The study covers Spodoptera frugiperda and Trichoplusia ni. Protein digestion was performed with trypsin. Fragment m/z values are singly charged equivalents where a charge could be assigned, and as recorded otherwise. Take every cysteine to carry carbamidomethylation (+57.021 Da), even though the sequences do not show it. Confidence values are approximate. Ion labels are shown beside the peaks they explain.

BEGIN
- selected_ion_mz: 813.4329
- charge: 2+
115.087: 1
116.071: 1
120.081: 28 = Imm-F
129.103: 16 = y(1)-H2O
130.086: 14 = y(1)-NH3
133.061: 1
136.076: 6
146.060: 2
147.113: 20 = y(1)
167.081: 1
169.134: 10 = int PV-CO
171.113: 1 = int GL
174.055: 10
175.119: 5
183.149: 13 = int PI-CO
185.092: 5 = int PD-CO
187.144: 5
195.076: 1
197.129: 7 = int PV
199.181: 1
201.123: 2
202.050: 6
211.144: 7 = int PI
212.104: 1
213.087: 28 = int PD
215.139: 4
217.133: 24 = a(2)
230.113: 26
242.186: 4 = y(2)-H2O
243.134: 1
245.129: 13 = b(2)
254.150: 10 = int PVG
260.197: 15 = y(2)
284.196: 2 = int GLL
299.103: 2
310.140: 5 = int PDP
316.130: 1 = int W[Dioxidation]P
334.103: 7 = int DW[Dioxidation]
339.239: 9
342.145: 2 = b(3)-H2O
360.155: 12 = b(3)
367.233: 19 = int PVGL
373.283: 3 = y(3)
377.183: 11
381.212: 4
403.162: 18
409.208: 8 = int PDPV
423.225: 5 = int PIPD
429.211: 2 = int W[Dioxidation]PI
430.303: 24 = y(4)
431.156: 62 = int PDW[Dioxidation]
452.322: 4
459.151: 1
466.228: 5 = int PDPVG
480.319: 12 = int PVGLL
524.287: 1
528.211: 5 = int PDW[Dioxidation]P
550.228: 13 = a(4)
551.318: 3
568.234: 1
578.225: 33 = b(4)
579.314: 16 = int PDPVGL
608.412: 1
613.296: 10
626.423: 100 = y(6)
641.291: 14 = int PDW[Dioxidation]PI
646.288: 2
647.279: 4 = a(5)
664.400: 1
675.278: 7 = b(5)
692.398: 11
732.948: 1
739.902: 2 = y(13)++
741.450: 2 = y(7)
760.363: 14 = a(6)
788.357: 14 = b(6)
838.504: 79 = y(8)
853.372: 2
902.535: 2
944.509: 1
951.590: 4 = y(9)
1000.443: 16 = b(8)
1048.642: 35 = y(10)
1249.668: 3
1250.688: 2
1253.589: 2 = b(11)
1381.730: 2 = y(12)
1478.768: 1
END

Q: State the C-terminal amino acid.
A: Lysine, symbol K.

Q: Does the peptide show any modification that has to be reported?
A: Yes. Mods: dioxidation on W4.

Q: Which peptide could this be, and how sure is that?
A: FPDW[Dioxidation]PIPDPVGLLK
Confidence: good, 90%
Not ruled out: none in contention

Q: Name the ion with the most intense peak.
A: The peak at m/z 626.423 belongs to y(6), i.e. the last 6 residues (PVGLLK), charge 1+.

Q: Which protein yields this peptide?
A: DnaJ homolog subfamily C member 13 isoform X1 (LOC118265857, A0A9R0DP39, Spodoptera frugiperda), residues 1267 to 1280 (other genes whose proteins hold it: 3).

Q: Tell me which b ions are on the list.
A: b2, b3, b4, b5, b6, b8 and b11.

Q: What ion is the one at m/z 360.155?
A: m/z 360.155, ion b(3), the first 3 residues (FPD), charge 1+.